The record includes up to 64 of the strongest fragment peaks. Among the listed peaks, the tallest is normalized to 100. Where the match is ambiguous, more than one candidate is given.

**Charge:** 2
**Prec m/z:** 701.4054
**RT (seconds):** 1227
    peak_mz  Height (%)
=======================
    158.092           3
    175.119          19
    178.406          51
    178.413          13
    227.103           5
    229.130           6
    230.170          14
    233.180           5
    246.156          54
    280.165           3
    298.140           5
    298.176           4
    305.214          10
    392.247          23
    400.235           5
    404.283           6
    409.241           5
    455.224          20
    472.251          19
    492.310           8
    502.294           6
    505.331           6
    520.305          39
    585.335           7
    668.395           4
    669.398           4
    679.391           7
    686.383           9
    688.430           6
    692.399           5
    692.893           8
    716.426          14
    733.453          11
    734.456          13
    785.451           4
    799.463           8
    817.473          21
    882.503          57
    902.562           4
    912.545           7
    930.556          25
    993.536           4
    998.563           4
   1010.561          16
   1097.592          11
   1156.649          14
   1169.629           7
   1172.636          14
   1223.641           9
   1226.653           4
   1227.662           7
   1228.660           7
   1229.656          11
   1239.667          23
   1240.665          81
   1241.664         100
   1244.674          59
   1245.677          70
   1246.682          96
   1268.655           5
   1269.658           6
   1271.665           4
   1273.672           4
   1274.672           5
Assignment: (tmtpro)-SQPVTLPEAR
Est. probability: 0.99
Could also be: nothing close
Modified residues: a TMTpro tag on the N-terminus
Calculated monoisotopic mass: 1400.7948 Da
Precursor mass error: +1.0 ppm
Matched intensity: 39%
Bonds covered: 8 of 9
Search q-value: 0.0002
Protein: [F-actin]-monooxygenase MICAL3 (MICAL3, Q7RTP6)
Observed mass: 1400.796 Da
Residues the ladder does not order: P7-E8
Annotated peaks: y1-NH3 at 158.09; y1 at 175.12; y2-NH3 at 229.13; y2 at 246.16; internal PVT-H2O at 280.17; internal PEA at 298.14; internal PVT at 298.18; intact tag at 305.21; b1 at 392.25; y4-NH3 at 455.22; y4 at 472.25; a2 at 492.31; b2-H2O at 502.29; b2 at 520.31; y5 at 585.34; y6 at 686.38; a4 at 688.43; prec-H2O^2 at 692.40; prec-NH3^2 at 692.89; b4 at 716.43; y7 at 785.45; b5-H2O at 799.46; b5 at 817.47; y8 at 882.50; a6 at 902.56; b6-H2O at 912.55; b6 at 930.56; y9-NH3 at 993.54; y9 at 1010.56; b8 at 1156.65

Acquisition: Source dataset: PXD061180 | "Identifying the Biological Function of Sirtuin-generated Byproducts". This sample is of Homo sapiens origin. Recorded for this sample: strain: HCT116; material: cell lysate; extract: soluble fraction after 48-58 °C heat gradient; multiplexed treatments: water control, O-acetyl-ADP-ribose, ADP-ribose, nicotinamide, NAD, AMP (1 mM each). The digesting enzyme was trypsin. Recorded with HCD fragmentation (instrument: Orbitrap Fusion Lumos).